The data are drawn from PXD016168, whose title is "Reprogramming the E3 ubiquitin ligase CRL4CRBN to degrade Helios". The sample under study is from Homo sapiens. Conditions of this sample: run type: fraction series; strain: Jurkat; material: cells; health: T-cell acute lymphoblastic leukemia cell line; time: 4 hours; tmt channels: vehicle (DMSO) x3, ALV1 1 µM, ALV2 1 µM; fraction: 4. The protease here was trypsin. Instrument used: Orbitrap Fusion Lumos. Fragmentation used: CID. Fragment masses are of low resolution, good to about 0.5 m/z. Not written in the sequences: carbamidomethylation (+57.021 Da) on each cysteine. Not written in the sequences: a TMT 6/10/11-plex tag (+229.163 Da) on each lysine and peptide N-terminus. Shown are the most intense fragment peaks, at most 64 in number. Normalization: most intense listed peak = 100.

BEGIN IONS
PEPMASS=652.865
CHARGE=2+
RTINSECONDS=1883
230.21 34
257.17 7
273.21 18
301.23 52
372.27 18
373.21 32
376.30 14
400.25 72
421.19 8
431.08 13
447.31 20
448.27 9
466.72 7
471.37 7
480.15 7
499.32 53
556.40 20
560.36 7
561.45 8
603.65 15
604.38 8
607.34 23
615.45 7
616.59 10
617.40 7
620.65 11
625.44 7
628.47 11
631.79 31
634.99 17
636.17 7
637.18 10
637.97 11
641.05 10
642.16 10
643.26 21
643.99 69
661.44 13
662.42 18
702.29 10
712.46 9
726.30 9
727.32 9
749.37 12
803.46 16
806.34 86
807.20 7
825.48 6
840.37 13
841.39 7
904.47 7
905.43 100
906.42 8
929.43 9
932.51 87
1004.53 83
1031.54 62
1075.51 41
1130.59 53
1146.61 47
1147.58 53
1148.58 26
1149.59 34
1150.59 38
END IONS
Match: AVVGSCEVVR (confidence 99%)
Monoisotopic mass: 1303.7121 Da
From protein: Septin-1 (SEPTIN1, Q8WYJ6)
Specificity: one end was not made by the enzyme
Residues whose order the peaks leave open: none
Marked peaks: y2-NH3+ 257.17 | a1+ 273.21 | b1+ 301.23 | a2+ 372.27 | y3+ 373.21 | b2+ 400.25 | a3+ 471.37 | b3+ 499.32 | b4+ 556.40 | a5+ 615.45 | b5-H2O+ 625.44 | parent-H2O++ 643.99 | y5+ 662.42 | y6+ 749.37 | b6+ 803.46 | y7+ 806.34 | y7+ isotope 807.20 | a7+ 904.47 | y8+ 905.43 | y8+ isotope 906.42 | b7+ 932.51 | y9+ 1004.53 | b8+ 1031.54 | b9+ 1130.59